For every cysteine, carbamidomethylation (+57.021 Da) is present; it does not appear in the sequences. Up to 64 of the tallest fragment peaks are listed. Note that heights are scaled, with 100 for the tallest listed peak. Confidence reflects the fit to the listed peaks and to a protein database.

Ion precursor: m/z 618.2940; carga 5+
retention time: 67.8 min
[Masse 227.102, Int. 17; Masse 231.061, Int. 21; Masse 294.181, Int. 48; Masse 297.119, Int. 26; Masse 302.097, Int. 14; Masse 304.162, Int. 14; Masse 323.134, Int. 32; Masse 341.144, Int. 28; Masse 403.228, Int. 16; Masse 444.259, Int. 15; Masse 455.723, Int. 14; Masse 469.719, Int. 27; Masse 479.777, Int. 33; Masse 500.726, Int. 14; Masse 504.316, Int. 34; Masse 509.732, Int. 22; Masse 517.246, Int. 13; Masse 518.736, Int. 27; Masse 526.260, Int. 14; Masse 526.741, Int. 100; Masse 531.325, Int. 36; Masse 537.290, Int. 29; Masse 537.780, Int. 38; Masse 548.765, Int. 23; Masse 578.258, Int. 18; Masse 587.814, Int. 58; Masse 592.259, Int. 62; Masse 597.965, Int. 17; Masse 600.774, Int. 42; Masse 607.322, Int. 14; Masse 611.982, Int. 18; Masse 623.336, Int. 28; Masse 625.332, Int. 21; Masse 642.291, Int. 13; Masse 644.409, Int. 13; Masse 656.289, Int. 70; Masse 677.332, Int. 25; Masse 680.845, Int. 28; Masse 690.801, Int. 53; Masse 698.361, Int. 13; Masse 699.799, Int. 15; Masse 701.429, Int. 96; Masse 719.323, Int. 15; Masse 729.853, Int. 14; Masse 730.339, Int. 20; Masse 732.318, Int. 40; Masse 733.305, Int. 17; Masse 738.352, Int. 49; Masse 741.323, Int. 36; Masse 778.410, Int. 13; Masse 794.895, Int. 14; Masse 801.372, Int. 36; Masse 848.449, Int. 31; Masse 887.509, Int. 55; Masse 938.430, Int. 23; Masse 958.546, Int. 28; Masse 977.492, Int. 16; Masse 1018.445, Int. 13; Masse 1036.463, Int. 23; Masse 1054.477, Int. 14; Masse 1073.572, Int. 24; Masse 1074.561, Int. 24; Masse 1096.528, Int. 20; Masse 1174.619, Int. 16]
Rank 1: SDREEIAHNMQSTLDDATDAWGIKVER
Estimated confidence: 99%
Calculated mass: 3086.4363 Da; Mass error: -0.9 ppm; Backbone bonds with an ion: 19 of 26; Taxon: Homo sapiens
Peak annotations: int(DD) at 231.06, int(DDA) at 302.10, y2 at 304.16, y3 at 403.23, y7(2+) at 444.26, b8(2+) at 469.72, y8(2+) at 479.78, b9(2+) at 526.74, y4 at 531.33, y9(2+) at 537.29, y10(2+) at 587.81, b10(2+) at 592.26, y11(2+) at 623.34, y5 at 644.41, b11(2+) at 656.29, y12(2+) at 680.85, b12-H2O(2+) at 690.80, y6 at 701.43, b6 at 730.34, y13(2+) at 738.35, b13-H2O(2+) at 741.32, y14(2+) at 794.90, b7 at 801.37, y7 at 887.51, b8 at 938.43, y8 at 958.55, y9 at 1073.57, y10 at 1174.62

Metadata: Sample: Homo sapiens. Experimental condition: clinical group: rheumatoid arthritis; material: CD8+ T cells; method: LC-MS/MS Q Exactive. Ion dissociation was performed by HCD.